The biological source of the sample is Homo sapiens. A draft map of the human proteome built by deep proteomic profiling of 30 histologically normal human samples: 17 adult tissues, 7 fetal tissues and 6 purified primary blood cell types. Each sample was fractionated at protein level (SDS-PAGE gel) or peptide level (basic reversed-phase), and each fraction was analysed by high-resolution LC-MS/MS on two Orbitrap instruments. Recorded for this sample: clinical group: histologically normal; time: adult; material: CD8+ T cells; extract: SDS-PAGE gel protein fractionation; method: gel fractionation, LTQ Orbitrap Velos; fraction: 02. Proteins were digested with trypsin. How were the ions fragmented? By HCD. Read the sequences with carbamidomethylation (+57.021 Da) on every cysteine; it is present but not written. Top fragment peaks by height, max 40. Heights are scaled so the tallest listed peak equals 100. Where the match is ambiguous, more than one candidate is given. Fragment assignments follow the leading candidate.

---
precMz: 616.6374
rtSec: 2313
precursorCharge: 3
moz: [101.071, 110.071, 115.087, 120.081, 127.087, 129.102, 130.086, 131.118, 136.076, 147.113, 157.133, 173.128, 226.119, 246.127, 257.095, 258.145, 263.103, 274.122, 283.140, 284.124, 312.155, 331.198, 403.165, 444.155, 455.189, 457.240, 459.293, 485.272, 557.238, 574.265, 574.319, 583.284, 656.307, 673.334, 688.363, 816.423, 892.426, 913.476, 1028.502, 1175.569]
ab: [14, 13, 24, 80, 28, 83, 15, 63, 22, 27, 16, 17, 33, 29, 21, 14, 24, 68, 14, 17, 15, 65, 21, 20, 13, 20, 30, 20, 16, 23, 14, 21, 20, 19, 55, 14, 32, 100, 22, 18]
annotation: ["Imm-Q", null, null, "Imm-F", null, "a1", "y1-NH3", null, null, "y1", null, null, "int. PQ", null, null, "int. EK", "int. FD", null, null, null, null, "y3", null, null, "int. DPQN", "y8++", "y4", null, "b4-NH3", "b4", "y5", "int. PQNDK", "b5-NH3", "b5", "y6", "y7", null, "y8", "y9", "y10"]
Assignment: [+43.0058]-LCEKVFDPQNDKPSK
Conf.: 0.75
Lower-ranked matches: LCEK[+43.0058]VFDPQNDKPSK (confidence 0.20)
Positional isomers that this scan does not fully resolve.
From protein: Actin-related protein 2/3 complex subunit 3 (ARPC3, O15145)